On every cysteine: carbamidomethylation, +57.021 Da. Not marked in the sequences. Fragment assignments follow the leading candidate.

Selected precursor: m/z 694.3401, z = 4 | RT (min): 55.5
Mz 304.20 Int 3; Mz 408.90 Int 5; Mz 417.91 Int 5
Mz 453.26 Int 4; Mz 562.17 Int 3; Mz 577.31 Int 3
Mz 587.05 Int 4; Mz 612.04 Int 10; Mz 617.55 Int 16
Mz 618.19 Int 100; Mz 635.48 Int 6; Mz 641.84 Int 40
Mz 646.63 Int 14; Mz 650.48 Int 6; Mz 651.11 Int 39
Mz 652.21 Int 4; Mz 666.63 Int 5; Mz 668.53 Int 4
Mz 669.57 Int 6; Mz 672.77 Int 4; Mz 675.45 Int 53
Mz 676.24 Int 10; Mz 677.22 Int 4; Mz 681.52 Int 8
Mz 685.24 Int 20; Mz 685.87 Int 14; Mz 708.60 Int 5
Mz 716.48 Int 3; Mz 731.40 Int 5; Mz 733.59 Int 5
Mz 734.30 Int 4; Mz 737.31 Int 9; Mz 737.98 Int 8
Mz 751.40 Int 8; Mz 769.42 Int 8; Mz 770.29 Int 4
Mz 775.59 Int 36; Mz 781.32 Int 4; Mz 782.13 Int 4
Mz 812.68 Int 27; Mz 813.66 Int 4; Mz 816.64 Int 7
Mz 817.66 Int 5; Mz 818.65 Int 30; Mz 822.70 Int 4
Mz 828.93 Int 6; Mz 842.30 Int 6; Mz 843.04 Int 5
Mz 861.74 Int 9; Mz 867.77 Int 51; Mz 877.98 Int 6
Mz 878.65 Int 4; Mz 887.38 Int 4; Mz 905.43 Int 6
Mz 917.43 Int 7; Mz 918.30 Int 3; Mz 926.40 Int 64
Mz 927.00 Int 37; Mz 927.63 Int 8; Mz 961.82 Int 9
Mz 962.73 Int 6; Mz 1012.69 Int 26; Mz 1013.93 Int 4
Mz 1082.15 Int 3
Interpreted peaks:
304.20  b3-H2O
612.04  y17-H2O³⁺
618.19  y17³⁺
641.84  y18³⁺
675.45  y19³⁺
734.30  b7-NH3
769.42  y6
770.29  y6 iso1
775.59  y22³⁺
818.65  y23³⁺
867.77  y24³⁺
926.40  y17²⁺
961.82  y18²⁺
1012.69  y19²⁺
Interpretation: SSFENSVTAPAGNQGHGLDK(+8)SEFDK(+8)K(+8)
Match probability: 99%
PTMs: a heavy SILAC label on K20, a heavy SILAC label on K25 and a heavy SILAC label on K26
Formula: C99[13C]18H180N28[15N]6O43
Monoisotopic mass: 2773.3369 Da
Matched intensity: 53%
Backbone bonds with an ion: 7 of 25
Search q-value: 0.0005
Order not fixed by the main ion series: N5-V7, P10-K20, S21-K26

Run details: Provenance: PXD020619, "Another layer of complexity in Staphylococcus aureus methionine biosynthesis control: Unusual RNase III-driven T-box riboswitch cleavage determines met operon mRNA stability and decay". Sample from Staphylococcus aureus subsp. aureus str. Newman. Enzyme: trypsin. Fragmentation mode: CID. The fragment scans are low resolution (about ±0.5 m/z).